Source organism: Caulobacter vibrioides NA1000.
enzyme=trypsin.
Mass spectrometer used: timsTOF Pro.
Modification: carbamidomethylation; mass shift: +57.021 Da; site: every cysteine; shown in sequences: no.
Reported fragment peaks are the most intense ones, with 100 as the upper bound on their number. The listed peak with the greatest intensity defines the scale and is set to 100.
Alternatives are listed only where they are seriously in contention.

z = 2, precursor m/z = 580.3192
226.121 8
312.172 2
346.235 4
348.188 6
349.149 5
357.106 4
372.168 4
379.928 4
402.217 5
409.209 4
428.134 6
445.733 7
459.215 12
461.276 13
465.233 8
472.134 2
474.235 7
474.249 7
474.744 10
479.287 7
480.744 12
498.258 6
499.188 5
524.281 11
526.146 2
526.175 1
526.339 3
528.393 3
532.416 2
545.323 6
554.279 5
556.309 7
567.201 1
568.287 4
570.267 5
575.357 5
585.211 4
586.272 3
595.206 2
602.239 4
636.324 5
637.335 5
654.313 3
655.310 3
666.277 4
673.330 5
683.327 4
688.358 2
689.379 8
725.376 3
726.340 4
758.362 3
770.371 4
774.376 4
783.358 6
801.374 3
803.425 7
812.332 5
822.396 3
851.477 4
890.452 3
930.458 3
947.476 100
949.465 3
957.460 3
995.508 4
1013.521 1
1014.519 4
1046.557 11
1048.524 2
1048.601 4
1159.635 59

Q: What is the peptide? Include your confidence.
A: LVGSNDLDKAK [confident]

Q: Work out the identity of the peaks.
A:
m/z 402.217: y7++
m/z 445.733: y8++
m/z 461.276: y4
m/z 465.233: y9-H2O++
m/z 474.249: y9++
m/z 498.258: b10-H2O++
m/z 586.272: b6
m/z 689.379: y6
m/z 803.425: y7
m/z 890.452: y8
m/z 930.458: y9-NH3
m/z 947.476: y9
m/z 995.508: b10-H2O
m/z 1013.521: b10
m/z 1046.557: y10
m/z 1159.635: parent

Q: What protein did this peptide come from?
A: Glyoxalase family protein (CCNA_01038, A0A0H3C765), residues 6 to 16.

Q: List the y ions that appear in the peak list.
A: y4, y6, y7, y8, y9 and y10.